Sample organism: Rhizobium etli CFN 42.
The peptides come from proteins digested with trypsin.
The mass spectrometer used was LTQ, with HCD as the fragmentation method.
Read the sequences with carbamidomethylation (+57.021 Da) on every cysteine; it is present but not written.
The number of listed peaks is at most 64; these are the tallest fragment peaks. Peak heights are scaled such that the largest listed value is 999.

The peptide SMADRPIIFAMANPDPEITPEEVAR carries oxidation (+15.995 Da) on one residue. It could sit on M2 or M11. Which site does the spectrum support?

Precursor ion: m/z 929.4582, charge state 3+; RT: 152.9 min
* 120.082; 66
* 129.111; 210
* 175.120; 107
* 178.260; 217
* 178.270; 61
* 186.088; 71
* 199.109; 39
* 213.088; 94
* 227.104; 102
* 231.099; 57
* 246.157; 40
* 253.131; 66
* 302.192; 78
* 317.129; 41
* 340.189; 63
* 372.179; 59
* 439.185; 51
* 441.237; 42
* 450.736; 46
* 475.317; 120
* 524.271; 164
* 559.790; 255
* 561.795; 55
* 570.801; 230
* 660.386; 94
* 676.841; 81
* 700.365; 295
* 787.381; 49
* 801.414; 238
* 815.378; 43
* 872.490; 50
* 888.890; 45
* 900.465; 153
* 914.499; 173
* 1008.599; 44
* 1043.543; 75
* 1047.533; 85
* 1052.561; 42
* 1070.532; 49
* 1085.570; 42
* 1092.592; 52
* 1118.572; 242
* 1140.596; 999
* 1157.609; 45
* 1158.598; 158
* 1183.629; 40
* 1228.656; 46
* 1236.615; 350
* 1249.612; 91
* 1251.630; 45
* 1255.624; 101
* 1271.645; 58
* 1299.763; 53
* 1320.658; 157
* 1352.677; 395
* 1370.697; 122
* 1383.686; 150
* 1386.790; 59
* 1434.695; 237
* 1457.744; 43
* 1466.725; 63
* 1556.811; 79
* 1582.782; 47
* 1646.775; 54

The site that agrees with b9 2+ at 524.271, b10 2+ at 559.790 and b10 at 1118.572 is M2 and not M11. Answer: M2 (SM(+15.99)ADRPIIFAMANPDPEITPEEVAR).

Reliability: 0.99
Peak assignments:
175.120 y1
246.157 y2
700.365 y6
801.414 y7
914.499 y8
1043.543 y9
1140.596 y10
570.801 y10 2+
1255.624 y11
1352.677 y12
676.841 y12 2+
1466.725 y13
1183.629 y21 2+
787.381 b7
900.465 b8
450.736 b8 2+
1047.533 b9
524.271 b9 2+
1118.572 b10
559.790 b10 2+
1249.612 b11
1320.658 b12
1434.695 b13
1646.775 b15
561.795 y10-H2O 2+
1370.697 b13-CH4SO
1582.782 b15-CH4SO
815.378 b15-NH3 2+
186.088 int(AN)
199.109 int(TP)
213.088 int(PD)
227.104 int(PE)
317.129 int(MAN)
340.189 int(PEI)
439.185 int(PDPE)
441.237 int(PEIT)
120.082 imm. F